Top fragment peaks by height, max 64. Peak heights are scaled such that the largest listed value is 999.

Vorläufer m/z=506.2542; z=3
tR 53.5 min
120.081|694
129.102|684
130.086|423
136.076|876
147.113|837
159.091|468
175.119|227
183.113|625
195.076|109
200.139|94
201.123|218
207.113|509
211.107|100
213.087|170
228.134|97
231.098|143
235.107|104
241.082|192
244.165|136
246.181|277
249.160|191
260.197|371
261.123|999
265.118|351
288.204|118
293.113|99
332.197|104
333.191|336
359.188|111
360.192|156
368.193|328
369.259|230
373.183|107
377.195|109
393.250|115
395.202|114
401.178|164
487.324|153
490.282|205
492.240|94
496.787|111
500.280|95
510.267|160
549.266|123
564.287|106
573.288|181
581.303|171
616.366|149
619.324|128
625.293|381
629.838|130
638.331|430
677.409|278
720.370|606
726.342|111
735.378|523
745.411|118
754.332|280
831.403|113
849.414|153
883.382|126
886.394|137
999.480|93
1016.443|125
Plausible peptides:
- EEIRDEEENIIK (prob. 99%)
Chemical formula: C63H105N17O26
Precursor error: -0.6 ppm
Explained intensity: 29%
Backbone bonds with an ion: 7 of 11
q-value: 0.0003
Protein match: DnaJ homolog subfamily C member 25 (DNAJC25, Q9H1X3)
Protein positions: 212-223
Species: Homo sapiens
Marked peaks:
147.113 y1
260.197 y2
487.324 y4
244.165 y4++
616.366 y5
745.411 y6
573.288 y9++
629.838 y10++
129.102 y1-H2O
130.086 y1-NH3
564.287 y9-H2O++
241.082 b2-H2O
510.267 b4-H2O
625.293 b5-H2O
754.332 b6-H2O
883.382 b7-H2O
231.098 a2
401.178 int(RDE)

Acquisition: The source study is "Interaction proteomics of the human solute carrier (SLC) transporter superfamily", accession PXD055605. The material is from Homo sapiens. Proteins were subjected to digestion with trypsin. For these measurements the instrument was Q Exactive and fragmentation was done by HCD.